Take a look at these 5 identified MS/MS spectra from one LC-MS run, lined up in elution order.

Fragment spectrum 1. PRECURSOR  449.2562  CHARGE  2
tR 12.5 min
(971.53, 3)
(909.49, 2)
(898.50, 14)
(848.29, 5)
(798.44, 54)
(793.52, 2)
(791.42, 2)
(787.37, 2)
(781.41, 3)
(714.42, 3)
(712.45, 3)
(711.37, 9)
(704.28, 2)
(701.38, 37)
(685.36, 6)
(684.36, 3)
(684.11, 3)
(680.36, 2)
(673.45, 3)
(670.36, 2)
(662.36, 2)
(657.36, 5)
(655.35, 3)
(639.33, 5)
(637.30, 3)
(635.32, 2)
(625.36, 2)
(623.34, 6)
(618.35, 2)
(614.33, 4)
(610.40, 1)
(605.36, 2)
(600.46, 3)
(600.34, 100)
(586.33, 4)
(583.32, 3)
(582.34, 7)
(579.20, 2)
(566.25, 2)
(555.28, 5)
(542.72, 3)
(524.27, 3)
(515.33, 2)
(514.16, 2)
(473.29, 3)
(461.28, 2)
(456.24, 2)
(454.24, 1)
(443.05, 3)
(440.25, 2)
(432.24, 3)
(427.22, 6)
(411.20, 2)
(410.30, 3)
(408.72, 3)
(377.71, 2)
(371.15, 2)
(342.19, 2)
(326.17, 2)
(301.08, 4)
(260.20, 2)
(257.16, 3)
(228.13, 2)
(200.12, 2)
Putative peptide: VPTPLDQK
Certainty: 90%
Formula: C40H68N10O13
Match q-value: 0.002
Neutral mass: 896.498 Da
Fragment ions: 600.34 y5, 701.38 y6, 798.44 y7, 623.34 b6, 257.16 y2-H2O, 583.32 y5-NH3, 684.36 y6-NH3, 342.19 y6-H2O++, 781.41 y7-NH3, 440.25 parent-H2O++, 326.17 PLD internal, 524.27 PTPLD internal

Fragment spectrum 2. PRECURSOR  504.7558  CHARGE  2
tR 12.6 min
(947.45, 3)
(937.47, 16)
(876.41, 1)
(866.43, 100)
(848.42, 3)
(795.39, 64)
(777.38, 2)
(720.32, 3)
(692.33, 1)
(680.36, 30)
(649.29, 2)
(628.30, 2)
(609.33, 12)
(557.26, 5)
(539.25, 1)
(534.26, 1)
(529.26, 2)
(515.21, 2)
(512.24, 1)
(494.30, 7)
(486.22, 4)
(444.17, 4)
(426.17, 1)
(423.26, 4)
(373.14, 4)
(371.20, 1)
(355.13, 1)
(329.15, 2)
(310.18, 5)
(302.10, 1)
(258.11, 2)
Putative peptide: AAADADALYK
Certainty: 99%
Formula: C44H69N11O16
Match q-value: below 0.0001
Neutral mass: 1007.497 Da
Fragment ions: 310.18 y2, 423.26 y3, 494.30 y4, 609.33 y5, 680.36 y6, 795.39 y7, 866.43 y8, 937.47 y9, 329.15 b4, 515.21 b6, 777.38 y7-H2O, 848.42 y8-H2O, 258.11 AAD internal, 302.10 DAD internal, 371.20 ADAL internal, 373.14 ADAD internal

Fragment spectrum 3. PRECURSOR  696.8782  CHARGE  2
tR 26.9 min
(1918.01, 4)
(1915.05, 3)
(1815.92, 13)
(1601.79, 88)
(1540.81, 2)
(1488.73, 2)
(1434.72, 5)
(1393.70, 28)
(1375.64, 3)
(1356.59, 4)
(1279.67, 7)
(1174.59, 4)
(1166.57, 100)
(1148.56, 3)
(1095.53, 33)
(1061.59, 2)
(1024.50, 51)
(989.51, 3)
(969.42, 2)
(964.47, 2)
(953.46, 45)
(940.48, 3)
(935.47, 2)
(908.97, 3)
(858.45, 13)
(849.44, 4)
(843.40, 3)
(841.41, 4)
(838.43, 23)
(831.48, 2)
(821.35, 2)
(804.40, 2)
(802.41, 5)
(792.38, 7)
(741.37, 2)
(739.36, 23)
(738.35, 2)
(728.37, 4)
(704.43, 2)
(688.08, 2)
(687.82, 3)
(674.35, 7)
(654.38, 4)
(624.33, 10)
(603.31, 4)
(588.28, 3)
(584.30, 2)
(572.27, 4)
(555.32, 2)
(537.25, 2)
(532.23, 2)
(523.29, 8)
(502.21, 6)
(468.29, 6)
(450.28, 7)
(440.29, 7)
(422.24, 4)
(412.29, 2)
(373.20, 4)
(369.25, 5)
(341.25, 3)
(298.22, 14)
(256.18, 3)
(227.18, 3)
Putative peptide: IIAAADVDTTFAGK
Certainty: 99%
Formula: C62H101N15O21
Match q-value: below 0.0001
Protein: Uncharacterized protein (AM588_10001243, W2KKM9)
Location: 26-39
Neutral mass: 1391.742 Da
Fragment ions: 422.24 y4, 523.29 y5, 624.33 y6, 739.36 y7, 838.43 y8, 953.46 y9, 1024.50 y10, 1095.53 y11, 1166.57 y12, 1279.67 y13, 227.18 b2, 298.22 b3, 369.25 b4, 440.29 b5, 555.32 b6, 654.38 b7, 935.47 y9-H2O, 1148.56 y12-H2O, 341.25 a4, 412.29 a5

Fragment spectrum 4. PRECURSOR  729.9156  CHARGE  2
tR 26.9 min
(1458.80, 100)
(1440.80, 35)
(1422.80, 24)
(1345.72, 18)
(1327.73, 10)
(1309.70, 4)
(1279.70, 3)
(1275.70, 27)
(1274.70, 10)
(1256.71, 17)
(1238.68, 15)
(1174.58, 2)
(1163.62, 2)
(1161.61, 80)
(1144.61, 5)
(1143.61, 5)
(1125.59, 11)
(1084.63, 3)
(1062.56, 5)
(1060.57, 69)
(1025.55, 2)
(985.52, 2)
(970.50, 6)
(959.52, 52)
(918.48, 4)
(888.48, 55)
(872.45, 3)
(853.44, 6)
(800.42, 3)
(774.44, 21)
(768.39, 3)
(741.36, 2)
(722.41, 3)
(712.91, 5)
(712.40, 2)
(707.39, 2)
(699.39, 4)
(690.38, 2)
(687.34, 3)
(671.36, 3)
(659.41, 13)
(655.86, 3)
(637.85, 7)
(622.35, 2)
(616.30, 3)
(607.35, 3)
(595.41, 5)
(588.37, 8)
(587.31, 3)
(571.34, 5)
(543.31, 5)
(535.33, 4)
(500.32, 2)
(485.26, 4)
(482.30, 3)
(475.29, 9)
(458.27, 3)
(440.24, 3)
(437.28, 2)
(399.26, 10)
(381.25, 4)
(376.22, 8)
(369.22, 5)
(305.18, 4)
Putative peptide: IALTTANDALVASAK
Certainty: 99%
Formula: C63H111N17O22
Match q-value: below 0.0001
Neutral mass: 1457.817 Da
Fragment ions: 305.18 y3, 376.22 y4, 475.29 y5, 588.37 y6, 659.41 y7, 774.44 y8, 888.48 y9, 959.52 y10, 1060.57 y11, 1161.61 y12, 1274.70 y13, 637.85 y13++, 1345.72 y14, 399.26 b4, 500.32 b5, 571.34 b6, 800.42 b8, 458.27 y5-NH3, 1143.61 y12-H2O, 1327.73 y14-H2O, 381.25 b4-H2O, 482.30 b5-H2O, 853.44 b9-H2O, 1144.61 y12-H2O isotope

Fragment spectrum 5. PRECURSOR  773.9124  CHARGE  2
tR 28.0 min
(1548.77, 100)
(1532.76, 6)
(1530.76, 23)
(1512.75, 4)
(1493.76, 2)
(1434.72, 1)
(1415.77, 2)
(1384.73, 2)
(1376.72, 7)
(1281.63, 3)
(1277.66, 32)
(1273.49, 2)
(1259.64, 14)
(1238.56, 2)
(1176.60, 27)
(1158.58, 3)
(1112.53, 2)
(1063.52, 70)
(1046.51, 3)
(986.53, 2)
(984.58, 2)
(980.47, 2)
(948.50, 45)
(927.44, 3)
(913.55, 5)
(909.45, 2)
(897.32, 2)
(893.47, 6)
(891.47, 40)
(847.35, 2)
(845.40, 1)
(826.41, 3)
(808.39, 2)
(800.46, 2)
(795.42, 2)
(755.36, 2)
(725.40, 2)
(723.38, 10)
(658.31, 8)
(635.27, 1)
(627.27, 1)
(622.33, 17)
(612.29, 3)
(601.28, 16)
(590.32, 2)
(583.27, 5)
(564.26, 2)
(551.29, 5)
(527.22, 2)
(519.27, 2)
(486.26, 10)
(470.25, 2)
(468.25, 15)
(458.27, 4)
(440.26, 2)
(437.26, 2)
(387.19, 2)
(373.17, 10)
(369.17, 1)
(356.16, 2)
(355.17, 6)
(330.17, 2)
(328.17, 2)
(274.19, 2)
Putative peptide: NGVTLNGPATANYVR
Certainty: 90%
Formula: C66H107N21O22
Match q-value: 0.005
Neutral mass: 1545.810 Da
Fragment ions: 274.19 y2, 437.26 y3, 551.29 y4, 622.33 y5, 723.38 y6, 891.47 y8, 948.50 y9, 1158.58 y11-NH3, 1259.64 y12-NH3, 355.17 b4-NH3, 468.25 b5-NH3

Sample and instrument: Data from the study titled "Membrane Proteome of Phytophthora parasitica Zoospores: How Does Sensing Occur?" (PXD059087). The biological material was derived from Phytophthora nicotianae. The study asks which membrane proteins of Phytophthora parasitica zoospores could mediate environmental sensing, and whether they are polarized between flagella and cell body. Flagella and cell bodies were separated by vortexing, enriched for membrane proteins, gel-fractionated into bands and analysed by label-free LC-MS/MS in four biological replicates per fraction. Sample details: material: zoospore flagella membrane fraction; time: zoospore stage; medium: V8 liquid medium, then 2% water agar for 7 days, zoospores released in water; extract: membrane-enriched (Mem-PER), SDS-PAGE gel band in-gel tryptic digest. Proteolysis: trypsin. MS/MS acquired on timsTOF Pro.